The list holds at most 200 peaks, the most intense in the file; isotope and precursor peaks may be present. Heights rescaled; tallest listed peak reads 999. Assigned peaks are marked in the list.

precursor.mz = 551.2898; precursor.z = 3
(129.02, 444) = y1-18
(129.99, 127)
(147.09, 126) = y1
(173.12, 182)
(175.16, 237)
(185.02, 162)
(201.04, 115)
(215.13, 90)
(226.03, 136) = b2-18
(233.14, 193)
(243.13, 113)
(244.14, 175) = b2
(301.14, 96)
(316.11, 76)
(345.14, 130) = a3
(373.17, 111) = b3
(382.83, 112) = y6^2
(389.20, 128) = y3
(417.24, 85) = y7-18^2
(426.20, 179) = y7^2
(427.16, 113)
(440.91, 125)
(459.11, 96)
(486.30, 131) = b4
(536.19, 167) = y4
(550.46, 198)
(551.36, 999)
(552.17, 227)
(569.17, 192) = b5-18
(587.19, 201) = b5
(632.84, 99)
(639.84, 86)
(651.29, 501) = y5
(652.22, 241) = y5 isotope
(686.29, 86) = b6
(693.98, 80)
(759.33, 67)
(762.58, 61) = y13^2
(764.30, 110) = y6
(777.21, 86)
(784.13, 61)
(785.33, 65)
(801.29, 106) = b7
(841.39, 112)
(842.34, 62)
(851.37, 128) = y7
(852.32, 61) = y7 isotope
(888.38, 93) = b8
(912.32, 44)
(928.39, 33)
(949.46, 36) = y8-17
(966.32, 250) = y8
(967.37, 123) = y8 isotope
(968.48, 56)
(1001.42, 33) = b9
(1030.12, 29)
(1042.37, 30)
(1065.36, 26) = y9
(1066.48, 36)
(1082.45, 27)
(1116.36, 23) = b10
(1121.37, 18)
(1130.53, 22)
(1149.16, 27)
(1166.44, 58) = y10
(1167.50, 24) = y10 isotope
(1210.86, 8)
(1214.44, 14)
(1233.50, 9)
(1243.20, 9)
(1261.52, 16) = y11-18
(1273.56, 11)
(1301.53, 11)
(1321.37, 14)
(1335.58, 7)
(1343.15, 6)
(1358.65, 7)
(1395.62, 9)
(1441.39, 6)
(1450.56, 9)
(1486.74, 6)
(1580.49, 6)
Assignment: KDEITVDSLDFNKK
Confidence in the match: 0.99
Next best: none
Mods: none; Chemical formula: C72H118N18O26; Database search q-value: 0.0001; Precursor neutral mass: 1650.848 Da; Order not shown by the fragments: N12-K13

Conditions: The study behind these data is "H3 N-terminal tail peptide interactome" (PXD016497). The sample comes from Xenopus laevis. Sample conditions: material: egg extract; extract: biotinylated H3.3 N-terminal tail peptide pull-down, streptavidin beads. Enzyme used for proteolysis: trypsin. Note that the data were acquired on Orbitrap Fusion with HCD fragmentation. Fragments were measured at unit resolution, so match them within 0.5 m/z.